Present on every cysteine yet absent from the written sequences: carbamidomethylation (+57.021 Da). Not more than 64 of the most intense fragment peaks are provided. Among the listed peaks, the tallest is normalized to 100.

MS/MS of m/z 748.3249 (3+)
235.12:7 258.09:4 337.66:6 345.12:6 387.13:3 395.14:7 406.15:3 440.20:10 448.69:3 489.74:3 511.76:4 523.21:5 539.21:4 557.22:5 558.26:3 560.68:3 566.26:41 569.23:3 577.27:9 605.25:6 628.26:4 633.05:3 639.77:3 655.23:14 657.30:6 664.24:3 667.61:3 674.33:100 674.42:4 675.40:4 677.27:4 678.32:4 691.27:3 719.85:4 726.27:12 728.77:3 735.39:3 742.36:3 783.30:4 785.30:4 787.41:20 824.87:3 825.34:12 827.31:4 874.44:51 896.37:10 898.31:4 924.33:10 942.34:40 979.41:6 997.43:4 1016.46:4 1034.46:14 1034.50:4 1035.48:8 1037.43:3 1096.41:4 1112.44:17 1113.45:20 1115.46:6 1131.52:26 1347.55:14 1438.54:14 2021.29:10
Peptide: GIPHCMEATDPCSLPCEIR
Est. probability: 99%
Mods: only the fixed ones | Calculated monoisotopic mass: 2241.9639 Da | Explained intensity: 64% | Bond coverage: 9 of 18 | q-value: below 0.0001 | Observed mass: 2241.953 Da | Stretches of unproven order: G1-E7, C16-R19
Labelled peaks:
- PH internal, 235.12
- PC internal, 258.09
- y5++, 337.66
- PCS internal, 345.12
- PCE internal, 387.13
- b8++, 448.69
- y9++, 566.26
- y4+, 577.27
- b11++, 605.25
- PHCME internal, 655.23
- y5-NH3+, 657.30
- y5+, 674.33
- b13++, 728.77
- y6+, 787.41
- b7+, 825.34
- y7+, 874.44
- b8+, 896.37
- b9-H2O+, 979.41
- b9+, 997.43
- y8-H2O+, 1016.46
- y8+, 1034.46
- b10+, 1112.44
- b10+ 13C, 1113.45
- y9+, 1131.52
- b13-H2O+, 1438.54

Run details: The enzyme used for digestion was trypsin. The measurements were made on timsTOF Pro.